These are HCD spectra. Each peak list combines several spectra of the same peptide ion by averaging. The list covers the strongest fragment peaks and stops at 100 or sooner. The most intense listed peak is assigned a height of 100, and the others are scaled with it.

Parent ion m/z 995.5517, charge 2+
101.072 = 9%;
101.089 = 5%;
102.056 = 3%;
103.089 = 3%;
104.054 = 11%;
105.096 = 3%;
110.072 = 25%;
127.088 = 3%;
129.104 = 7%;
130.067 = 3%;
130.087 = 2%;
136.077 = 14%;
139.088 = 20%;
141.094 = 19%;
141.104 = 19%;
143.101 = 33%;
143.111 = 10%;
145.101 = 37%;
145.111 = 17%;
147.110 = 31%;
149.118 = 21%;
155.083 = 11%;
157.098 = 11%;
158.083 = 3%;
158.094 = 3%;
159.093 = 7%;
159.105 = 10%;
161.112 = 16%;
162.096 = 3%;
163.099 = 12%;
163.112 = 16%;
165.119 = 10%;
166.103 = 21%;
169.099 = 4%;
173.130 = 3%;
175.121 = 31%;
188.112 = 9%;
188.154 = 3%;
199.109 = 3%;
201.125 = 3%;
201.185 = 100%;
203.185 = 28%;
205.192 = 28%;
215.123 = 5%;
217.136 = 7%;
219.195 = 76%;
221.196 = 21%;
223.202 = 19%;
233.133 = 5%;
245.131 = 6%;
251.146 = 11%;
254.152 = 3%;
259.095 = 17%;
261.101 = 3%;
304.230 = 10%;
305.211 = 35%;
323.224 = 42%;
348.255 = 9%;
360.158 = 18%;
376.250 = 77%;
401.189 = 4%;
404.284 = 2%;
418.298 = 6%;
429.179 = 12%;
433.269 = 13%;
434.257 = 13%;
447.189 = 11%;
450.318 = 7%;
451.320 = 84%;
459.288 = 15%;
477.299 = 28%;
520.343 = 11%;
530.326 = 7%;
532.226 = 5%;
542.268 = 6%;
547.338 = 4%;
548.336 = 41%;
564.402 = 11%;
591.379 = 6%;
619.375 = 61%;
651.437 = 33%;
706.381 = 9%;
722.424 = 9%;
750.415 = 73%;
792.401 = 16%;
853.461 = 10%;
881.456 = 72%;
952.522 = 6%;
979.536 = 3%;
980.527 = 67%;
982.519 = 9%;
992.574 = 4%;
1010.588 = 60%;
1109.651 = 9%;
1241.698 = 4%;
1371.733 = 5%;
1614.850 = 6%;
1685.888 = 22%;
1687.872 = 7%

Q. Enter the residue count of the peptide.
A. Peptide length = 13 residues.

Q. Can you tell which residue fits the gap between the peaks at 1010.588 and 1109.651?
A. The residue mass of valine (V) is 99.068, which matches the gap of 99.063.

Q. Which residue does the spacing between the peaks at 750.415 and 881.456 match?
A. Subtraction gives 131.041, which matches the residue mass of methionine (M) (131.040).

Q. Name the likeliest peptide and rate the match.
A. [+304.2054]-ATAAMMVPFDSIK[+304.2054] (very high)

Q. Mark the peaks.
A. y1 at 451.320, y2 at 564.402, y3 at 651.437, y6 at 1010.588, y7 at 1109.651, y9 at 1371.733, y12 at 1614.850, b1 at 376.250, b2 at 477.299, b3 at 548.336, b4 at 619.375, b5 at 750.415, b6 at 881.456, b7 at 980.527, y6-H2O at 992.574, b2-H2O at 459.288, b3-H2O at 530.326, a1 at 348.255, a3 at 520.343, a4 at 591.379, a5 at 722.424, a6 at 853.461, a7 at 952.522, internal-PFD at 360.158, internal-PFDS at 447.189, M immonium at 104.054, whole tag at 305.211

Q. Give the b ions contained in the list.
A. b1, b2, b3, b4, b5, b6 and b7.

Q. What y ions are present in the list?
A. y1, y2, y3, y6, y7, y9 and y12.

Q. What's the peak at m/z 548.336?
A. The peak at m/z 548.336 comes from b3, that is, the first 3 residues (ATA), charge 1+.